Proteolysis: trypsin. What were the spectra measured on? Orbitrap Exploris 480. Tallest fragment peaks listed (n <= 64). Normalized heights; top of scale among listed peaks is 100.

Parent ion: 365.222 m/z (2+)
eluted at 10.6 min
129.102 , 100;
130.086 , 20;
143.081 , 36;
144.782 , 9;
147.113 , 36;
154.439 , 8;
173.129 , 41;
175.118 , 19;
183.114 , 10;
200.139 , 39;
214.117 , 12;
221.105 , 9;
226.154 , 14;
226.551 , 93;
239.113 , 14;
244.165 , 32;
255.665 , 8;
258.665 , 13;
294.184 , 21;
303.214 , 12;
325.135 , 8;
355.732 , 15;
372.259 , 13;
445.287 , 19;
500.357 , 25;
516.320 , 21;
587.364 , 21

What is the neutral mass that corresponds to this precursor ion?
The expression (m/z − 1.00728) × 2 evaluates to 728.429 Da.

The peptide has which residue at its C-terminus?
Arginine, symbol R.

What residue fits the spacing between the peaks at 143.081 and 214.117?
A difference of 71.036 is observed; it matches alanine (A), residue mass 71.037.

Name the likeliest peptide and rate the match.
1) AAAAAAKR [99%]

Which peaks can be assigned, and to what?
175.118 y1, 303.214 y2, 445.287 y4, 516.320 y5, 258.665 y5++, 587.364 y6, 294.184 y6++, 143.081 b2, 214.117 b3